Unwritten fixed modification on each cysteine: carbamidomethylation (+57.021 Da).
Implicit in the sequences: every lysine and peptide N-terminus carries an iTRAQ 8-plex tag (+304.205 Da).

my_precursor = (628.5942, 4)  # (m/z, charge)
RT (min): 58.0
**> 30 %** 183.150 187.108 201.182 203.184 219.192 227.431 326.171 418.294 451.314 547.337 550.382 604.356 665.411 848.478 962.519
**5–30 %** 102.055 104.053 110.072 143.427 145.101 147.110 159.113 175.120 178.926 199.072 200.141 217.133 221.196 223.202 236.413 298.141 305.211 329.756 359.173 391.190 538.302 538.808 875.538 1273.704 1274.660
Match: LEGPFNIESVMDPIDVK 99%
Chemical formula: C99[13C]14H183N25[15N]2O34S; Share of listed intensity explained: 60%; Precursor neutral mass: 2510.348 Da; Order taken from the database: P4-F5, I7-D12, P13-I14
Annotation:
m/z 451.31: y1
m/z 550.38: y2
m/z 665.41: y3
m/z 875.54: y5
m/z 418.29: b1
m/z 547.34: b2
m/z 604.36: b3
m/z 848.48: b5
m/z 962.52: b6
m/z 1274.66: b9-NH3
m/z 159.11: internal SV-CO
m/z 187.11: internal SV
m/z 326.17: internal DPI
m/z 102.06: imm. E
m/z 104.05: imm. M
m/z 305.21: intact tag

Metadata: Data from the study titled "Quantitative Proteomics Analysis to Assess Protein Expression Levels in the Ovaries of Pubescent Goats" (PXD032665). The origin of the sample is Capra hircus. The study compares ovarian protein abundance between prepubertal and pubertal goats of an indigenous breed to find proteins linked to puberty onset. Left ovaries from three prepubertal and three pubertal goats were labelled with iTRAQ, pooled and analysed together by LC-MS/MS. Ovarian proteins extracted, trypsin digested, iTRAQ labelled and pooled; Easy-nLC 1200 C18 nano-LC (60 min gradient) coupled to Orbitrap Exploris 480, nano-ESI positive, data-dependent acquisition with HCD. The sample: strain: Anhui white goat; material: ovary; itraq mix: prepubertal and pubertal ovaries. Peptides were generated by digestion with trypsin.